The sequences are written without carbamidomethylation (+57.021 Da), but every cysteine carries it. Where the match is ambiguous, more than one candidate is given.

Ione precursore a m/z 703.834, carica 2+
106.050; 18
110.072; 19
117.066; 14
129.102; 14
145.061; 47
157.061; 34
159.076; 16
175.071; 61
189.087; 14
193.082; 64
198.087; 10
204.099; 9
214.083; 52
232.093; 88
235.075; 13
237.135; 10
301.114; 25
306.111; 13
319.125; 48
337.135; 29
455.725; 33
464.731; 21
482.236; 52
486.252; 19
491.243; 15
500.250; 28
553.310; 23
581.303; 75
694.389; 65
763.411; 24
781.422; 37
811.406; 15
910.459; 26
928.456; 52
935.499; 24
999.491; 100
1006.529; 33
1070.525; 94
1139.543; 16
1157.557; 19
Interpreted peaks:
* 106.050 = y(1)
* 193.082 = y(2)
* 337.135 = y(4)
* 189.087 = b(2)
* 482.236 = b(5)
* 581.303 = b(6)
* 694.389 = b(7)
* 781.422 = b(8)
* 928.456 = b(9)
* 464.731 = b(9)++
* 999.491 = b(10)
* 500.250 = b(10)++
* 1070.525 = b(11)
* 1157.557 = b(12)
* 175.071 = y(2)-H2O
* 232.093 = y(3)-H2O
* 319.125 = y(4)-H2O
* 763.411 = b(8)-H2O
* 455.725 = b(9)-H2O++
* 935.499 = b(10)-CH4SO
* 491.243 = b(10)-H2O++
* 1006.529 = b(11)-CH4SO
* 1139.543 = b(12)-H2O
* 553.310 = a(6)
* 117.066 = internal SG-CO
* 145.061 = internal SG
* 159.076 = internal TG
* 235.075 = internal SM[Oxidation]
* 237.135 = internal VH
* 306.111 = internal SM[Oxidation]A
* 110.072 = imm H
Suggested sequence: STGVHVLSM[Oxidation]AASGSS
Conf.: 99%
PTMs: oxidation on M9 | Intensity explained: 85% | Bonds covered: 11 of 14 | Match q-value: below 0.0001 | From protein: Fruit body lectin homologue (tap1, Q50IV4) | Location: 37-51 | Stretches of unproven order: S1-T2, G3-H5

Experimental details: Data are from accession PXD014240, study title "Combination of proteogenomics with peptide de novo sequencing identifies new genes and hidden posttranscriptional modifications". The sample analysed here came from Sordaria macrospora. Conditions of this sample: strain: R19027 (wild type); genotype: wild type; genome: PRJNA391581; material: mycelium; time: 7 days; medium: BMM liquid medium; method: trypsin digestion, pH 8. Peptides were generated by digestion with trypsin.